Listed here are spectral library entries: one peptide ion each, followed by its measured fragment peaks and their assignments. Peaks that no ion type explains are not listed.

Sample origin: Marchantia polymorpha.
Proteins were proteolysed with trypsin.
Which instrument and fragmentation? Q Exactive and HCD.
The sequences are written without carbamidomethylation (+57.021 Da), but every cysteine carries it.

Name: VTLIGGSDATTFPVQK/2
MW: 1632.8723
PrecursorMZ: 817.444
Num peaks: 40
101.071 19 imm(Q)
120.081 39 imm(F)
129.102 49 y1-18
130.087 32 y1-17
147.113 54 y1
169.134 21 int PV-28
171.113 28 int IG
173.128 81 a2
183.113 263 b2-18
187.144 40 int TL-28
197.128 27 int PV
199.181 247 int LI-28
201.124 230 b2
215.140 97 int TL
227.176 70 int LI
257.161 51 y2-18
258.145 97 y2-17
275.172 100 y2
284.197 29 int LIG
296.197 999 b3-18
314.208 257 b3
325.188 90 int PVQ
328.226 36 int TLI
374.240 24 y3
385.246 35 int TLIG
399.296 116 a4
427.293 52 b4
453.282 23 y4-18
454.266 22 y4-17
471.293 835 y4
618.363 117 y5
660.843 51 y13^2+
719.406 89 y6
820.456 89 y7
891.497 93 y8
1006.524 80 y9
1093.553 67 y10
1150.577 170 y11
1207.599 568 y12
1320.681 122 y13
Reliability: 99%

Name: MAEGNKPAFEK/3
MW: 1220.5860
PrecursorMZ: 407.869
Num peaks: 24
102.055 152 imm(E)
104.053 689 imm(M)
120.081 999 imm(F)
129.103 478 y1-18
130.069 154 y2-17^2+
130.086 129 y1-17
147.113 215 y1
175.090 305 a2
203.085 108 b2
258.145 80 y2-18
276.156 81 y2
296.160 77 y5^2+
316.166 45 int PAF
423.226 80 y3
445.209 56 int PAFE
445.742 114 y8^2+
494.261 64 y4
501.256 109 y9-18^2+
510.264 87 y9^2+
545.781 143 y10^2+
573.300 36 y5-18
591.315 307 y5
719.404 39 y6
890.473 99 y8
Reliability: 99%

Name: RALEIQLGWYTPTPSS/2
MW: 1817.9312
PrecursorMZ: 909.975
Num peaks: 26
101.072 59 imm(Q)
102.056 41 imm(E)
136.076 182 imm(Y)
143.118 41 int LG-28
157.098 81 int PS-28
159.092 94 imm(W)
171.114 65 int LG
181.098 38 int TP-18
185.093 266 int PS
193.084 50 y2
199.109 81 int TP
242.151 69 int IQ
272.126 55 y3-18
290.135 999 y3
470.225 46 y5-18
488.235 257 y5
571.275 40 y6-18
589.287 116 y6
711.411 58 b6
824.497 72 b7
881.511 65 b8
1067.585 90 b9
1230.651 104 b10
1331.724 219 b11
1511.810 35 b13-18
1529.802 112 b13
Reliability: 99%